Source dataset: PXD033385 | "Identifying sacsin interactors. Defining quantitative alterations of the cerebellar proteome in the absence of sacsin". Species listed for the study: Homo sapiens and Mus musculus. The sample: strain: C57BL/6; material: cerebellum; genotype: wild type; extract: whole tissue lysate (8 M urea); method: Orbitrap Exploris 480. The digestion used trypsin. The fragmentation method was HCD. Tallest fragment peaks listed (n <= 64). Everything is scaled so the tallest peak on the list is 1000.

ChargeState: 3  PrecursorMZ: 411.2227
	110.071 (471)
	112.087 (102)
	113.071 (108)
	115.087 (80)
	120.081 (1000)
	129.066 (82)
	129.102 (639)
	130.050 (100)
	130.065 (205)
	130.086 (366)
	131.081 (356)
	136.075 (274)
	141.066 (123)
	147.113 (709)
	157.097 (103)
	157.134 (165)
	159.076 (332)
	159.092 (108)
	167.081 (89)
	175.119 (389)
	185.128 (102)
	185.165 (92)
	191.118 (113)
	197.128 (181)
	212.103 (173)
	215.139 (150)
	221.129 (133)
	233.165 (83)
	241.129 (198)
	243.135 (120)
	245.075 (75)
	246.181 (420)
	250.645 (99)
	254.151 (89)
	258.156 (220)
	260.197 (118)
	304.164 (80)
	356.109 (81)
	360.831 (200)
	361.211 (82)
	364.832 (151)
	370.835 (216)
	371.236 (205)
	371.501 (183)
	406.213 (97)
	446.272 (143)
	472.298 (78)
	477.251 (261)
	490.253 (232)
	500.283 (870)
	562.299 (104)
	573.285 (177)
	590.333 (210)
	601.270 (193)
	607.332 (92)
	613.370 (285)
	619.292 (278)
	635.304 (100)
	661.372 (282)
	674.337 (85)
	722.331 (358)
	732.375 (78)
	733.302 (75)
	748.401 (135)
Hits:
* TRLELEEDVK	0.99
Theoretical neutral mass: 1230.6456 Da | Precursor error: +0.6 ppm | Organism: Mus musculus | Order taken from the database: T1-R2
Fragment annotation: immonium R-NH3 = 112.087, y1-H2O = 129.102, y1-NH3 = 130.086, y1 = 147.113, b2-NH3 = 241.129, y2 = 246.181, b4 2+ = 250.645, b2 = 258.156, y3 = 361.211, b3 = 371.236, y4 = 490.253, b4 = 500.283, b5 = 613.370, y5 = 619.292, y6 = 732.375